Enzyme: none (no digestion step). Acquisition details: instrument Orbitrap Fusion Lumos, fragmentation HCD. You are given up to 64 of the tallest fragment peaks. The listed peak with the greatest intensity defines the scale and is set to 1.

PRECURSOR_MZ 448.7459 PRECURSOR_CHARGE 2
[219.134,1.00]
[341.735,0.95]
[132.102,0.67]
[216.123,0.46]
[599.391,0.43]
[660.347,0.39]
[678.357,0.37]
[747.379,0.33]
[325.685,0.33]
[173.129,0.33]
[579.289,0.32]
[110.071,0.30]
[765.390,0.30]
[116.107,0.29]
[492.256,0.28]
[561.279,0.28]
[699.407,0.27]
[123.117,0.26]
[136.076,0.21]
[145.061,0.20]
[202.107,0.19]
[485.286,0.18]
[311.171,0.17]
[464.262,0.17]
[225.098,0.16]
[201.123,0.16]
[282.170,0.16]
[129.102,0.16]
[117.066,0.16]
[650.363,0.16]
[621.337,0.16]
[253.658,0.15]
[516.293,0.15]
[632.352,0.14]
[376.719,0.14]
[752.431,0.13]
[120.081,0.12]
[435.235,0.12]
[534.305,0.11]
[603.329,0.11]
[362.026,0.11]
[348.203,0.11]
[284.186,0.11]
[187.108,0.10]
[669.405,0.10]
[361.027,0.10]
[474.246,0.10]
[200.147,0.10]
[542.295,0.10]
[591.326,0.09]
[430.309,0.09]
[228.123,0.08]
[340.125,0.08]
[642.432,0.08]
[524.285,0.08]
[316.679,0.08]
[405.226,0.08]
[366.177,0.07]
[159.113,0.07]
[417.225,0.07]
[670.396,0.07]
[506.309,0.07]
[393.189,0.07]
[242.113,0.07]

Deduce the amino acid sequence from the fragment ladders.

Precursor neutral mass is 895.477 Da (m/z 448.7459, charge state 2+).

y ions in order from the C-terminus, measured from water plus a proton (19.018):
y1 132.102: +113.084 = L/I
y2 219.134: +87.032 = S
y? 542.295: +323.161 = a gap (residues unknown)
y? 752.431: +210.136 = tentatively L/I + P, order unknown
Last y ion to whole peptide (MH+): 144.05 = tentatively G + S, order unknown

The b ladder begins at 1.007 (a proton) and is read from the N-terminus:
b2 145.061: +144.054 = tentatively G + S, order unknown
b3 242.113: +97.052 = P
b5 492.256: +250.143 = tentatively H + L/I, order unknown
b6 579.289: +87.033 = S
b7 678.357: +99.068 = V
b8 765.390: +87.033 = S
Mass difference, last b ion to MH+ minus H2O: 113.08 = L/I

Given the precursor mass, the b ion at 242.113 and the y ion at 542.295 break bonds that are 113.08 apart: L/I
Given the precursor mass, the b ion at 492.256 and the y ion at 542.295 break bonds that are 137.06 apart: H

Partial sequence: {144.054}PLHSVSL. Leu and Ile weigh the same, so both are written L.

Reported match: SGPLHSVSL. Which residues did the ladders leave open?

144.054 Da is SG, whose residues add up to 144.053.
Peptide mass: 895.476 Da (calculated).

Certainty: near certain, 99%
Fragment ions: {"219.134": "y2", "132.102": "y1", "660.347": "b7-H2O", "678.357": "b7", "747.379": "b8-H2O", "579.289": "b6", "110.071": "imm(H)", "765.390": "b8", "492.256": "b5", "561.279": "b6-H2O", "145.061": "b2", "464.262": "a5", "225.098": "internal HS", "201.123": "y2-H2O", "117.066": "a2", "650.363": "a7", "621.337": "internal PLHSVS", "376.719": "y7^2+", "752.431": "y7", "435.235": "internal PLHS", "534.305": "internal PLHSV", "348.203": "internal PLH", "187.108": "internal SV", "474.246": "b5-H2O", "542.295": "y5", "524.285": "y5-H2O", "405.226": "internal GPLH", "159.113": "internal SV-CO", "242.113": "b3"}